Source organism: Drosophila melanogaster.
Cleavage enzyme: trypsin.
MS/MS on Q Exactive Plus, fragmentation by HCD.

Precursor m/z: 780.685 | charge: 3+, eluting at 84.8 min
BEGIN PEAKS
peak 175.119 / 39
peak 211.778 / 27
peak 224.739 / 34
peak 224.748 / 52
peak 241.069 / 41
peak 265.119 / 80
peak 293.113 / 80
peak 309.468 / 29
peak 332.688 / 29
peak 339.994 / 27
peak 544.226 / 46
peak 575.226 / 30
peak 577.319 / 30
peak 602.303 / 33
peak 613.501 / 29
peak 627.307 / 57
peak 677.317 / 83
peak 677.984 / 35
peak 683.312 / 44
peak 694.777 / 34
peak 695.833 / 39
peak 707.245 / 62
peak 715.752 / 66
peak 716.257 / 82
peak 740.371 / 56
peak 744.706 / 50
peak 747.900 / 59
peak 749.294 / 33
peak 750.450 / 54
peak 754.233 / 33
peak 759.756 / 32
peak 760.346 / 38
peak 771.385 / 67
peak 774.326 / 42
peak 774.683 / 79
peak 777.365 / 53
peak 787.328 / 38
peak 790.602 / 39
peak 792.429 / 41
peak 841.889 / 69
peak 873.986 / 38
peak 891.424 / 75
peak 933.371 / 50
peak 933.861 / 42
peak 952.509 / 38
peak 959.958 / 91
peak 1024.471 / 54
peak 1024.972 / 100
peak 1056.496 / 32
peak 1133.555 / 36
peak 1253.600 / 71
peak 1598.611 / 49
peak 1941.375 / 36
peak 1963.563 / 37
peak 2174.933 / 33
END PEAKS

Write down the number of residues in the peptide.
The peptide is 19 residues long.

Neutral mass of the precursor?
2339.033 Da, obtained as 3 × (m/z − 1.00728).

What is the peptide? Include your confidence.
- YEEHVEYHGDESDFQSLKK	near certain, 99%

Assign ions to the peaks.
1024.972 -> y17(2+) iso1, 959.958 -> y16(2+), 293.113 -> b2, 265.119 -> a2, 774.683 -> parent-H2O(3+), 891.424 -> y15(2+), 1253.600 -> y11, 841.889 -> y14(2+), 627.307 -> y11(2+), 1024.471 -> y17(2+), 750.450 -> y6, 777.365 -> y13(2+), 933.371 -> b15(2+), 544.226 -> b8(2+), 683.312 -> y17(3+), 695.833 -> y12(2+), 952.509 -> y8, 787.328 -> b6, 694.777 -> b11(2+)